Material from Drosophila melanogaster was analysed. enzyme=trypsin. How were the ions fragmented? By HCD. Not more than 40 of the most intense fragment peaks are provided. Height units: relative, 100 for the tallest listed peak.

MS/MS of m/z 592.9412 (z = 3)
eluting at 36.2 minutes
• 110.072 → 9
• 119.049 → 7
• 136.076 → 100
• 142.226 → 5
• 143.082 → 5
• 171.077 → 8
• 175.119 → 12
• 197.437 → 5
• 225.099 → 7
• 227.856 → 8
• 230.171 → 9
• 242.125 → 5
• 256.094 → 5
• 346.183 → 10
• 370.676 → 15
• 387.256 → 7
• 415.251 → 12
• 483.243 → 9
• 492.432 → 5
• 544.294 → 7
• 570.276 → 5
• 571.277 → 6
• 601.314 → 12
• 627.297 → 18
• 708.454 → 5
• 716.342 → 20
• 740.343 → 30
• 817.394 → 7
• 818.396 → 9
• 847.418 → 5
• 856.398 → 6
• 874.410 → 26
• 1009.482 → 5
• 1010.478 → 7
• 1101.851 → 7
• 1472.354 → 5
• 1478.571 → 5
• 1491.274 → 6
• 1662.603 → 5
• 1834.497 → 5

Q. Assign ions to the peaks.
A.
- 175.119: y1
- 346.183: y3
- 483.243: y4
- 242.125: y4++
- 570.276: y5
- 627.297: y6
- 740.343: y7
- 370.676: y7++
- 415.251: b2
- 544.294: b3
- 601.314: b4
- 716.342: b5
- 817.394: b6
- 874.410: b7
- 856.398: b7-H2O
- 387.256: a2
- 143.082: P[Oxidation]G-CO internal
- 171.077: P[Oxidation]G internal
- 225.099: SH internal
- 110.072: H immonium
- 136.076: Y immonium
- 230.171: tag ion

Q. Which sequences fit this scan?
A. [TMT6plex]-GQEGDTGYP[Oxidation]GSHGNR [90%]

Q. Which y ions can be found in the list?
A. y1, y3, y4, y5, y6 and y7.